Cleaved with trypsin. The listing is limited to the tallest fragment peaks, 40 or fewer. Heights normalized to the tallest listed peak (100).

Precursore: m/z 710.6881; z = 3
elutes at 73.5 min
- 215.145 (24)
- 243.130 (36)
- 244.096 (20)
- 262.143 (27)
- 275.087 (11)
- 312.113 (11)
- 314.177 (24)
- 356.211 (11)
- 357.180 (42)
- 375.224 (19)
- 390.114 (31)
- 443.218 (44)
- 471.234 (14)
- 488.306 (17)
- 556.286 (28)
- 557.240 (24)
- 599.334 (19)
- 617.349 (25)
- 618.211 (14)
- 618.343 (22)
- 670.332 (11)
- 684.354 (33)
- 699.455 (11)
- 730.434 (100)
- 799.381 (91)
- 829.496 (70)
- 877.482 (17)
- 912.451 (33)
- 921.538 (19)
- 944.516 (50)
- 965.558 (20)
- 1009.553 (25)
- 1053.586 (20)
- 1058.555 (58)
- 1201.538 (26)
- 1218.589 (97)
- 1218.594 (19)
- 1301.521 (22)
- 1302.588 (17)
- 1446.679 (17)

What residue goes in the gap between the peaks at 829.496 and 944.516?
Gap: 115.020 | Match: aspartate (D) | Residue mass: 115.027

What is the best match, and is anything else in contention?
* IEAELQDIC[Carbamidomethyl]NDVLELLDK (99%)

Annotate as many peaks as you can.
215.145 [a2]; 243.130 [b2]; 262.143 [y2]; 314.177 [b3]; 356.211 [internal LEL]; 357.180 [internal LQD]; 375.224 [y3]; 443.218 [b4]; 488.306 [y4]; 556.286 [b5]; 599.334 [y5-H2O]; 617.349 [y5]; 684.354 [b6]; 730.434 [y6]; 799.381 [b7]; 829.496 [y7]; 912.451 [b8]; 944.516 [y8]; 1058.555 [y9]; 1201.538 [y10-NH3]; 1218.594 [y10]; 1301.521 [b11]; 1446.679 [y12]

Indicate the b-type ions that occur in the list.
b2, b3, b4, b5, b6, b7, b8 and b11.

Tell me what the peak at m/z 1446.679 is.
m/z 1446.679 corresponds to y12, i.e. the last 12 residues (DICNDVLELLDK), charge 1+.

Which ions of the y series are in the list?
y2, y3, y4, y5, y6, y7, y8, y9, y10 and y12.